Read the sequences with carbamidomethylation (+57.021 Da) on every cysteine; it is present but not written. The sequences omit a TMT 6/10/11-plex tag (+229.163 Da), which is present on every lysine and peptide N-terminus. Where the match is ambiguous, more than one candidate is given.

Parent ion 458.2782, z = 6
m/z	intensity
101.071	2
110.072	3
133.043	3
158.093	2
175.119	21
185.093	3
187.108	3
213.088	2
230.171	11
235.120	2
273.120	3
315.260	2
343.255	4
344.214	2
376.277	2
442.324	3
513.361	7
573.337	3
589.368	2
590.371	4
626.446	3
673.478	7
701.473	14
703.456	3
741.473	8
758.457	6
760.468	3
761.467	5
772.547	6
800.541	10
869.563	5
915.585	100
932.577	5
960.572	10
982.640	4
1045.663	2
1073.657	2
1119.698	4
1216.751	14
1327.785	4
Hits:
1. NKVCLLDVQPHTVKHLR (confidence 0.99)
Modified residues: only the fixed ones
Bond coverage: 9 of 16
From protein: MAGUK p55 subfamily member 7 (MPP7, Q5T2T1)
Protein positions: 459-475
Species: Homo sapiens
Annotated peaks: imm(Q) (101.071), imm(H) (110.072), imm(C(cam)) (133.043), y1-NH3 (158.093), y1 (175.119), tag ion (230.171), b1 (344.214), a2 (673.478), b2 (701.473), a3 (772.547), b3 (800.541), a4 (932.577), b4 (960.572), y6 (982.640), a5 (1045.663), b5 (1073.657), y7 (1119.698), y8 (1216.751), y9-NH3 (1327.785)

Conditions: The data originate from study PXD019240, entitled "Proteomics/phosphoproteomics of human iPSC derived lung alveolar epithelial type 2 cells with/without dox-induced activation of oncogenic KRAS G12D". Sample from Homo sapiens. Protease: trypsin. Instrument: Q Exactive HF-X. Peaks come from MaxQuant's processed lists, in which most multiply charged fragments are given as 1+.